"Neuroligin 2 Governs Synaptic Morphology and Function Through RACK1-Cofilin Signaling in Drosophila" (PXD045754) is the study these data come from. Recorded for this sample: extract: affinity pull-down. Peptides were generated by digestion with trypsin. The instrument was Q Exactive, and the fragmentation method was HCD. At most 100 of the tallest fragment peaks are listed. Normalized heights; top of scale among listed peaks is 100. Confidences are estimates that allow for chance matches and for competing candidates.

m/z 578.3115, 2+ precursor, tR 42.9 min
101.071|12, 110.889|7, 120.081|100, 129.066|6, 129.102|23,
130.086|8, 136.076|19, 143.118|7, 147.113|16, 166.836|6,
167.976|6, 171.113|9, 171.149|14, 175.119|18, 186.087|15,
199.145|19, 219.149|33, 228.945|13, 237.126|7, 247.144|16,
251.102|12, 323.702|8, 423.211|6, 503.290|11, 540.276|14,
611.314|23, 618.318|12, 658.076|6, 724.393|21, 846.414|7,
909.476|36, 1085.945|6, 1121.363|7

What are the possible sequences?
VFGQLATTYR, probability 0.99

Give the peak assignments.
ion	m/z
y1	175.119
y4	540.276
y5	611.314
y6	724.393
y8	909.476
b2	247.144
a2	219.149
internal GQ	186.087
immonium Q	101.071
immonium F	120.081
immonium Y	136.076

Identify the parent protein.
Phosrestin-1 (Arr2, P19107), residues 52 to 61; number of other genes with the same peptide: 1.

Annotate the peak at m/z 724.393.
Peak at m/z 724.393, assigned y6: the last 6 residues (LATTYR), charge 1+.

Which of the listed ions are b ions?
b2.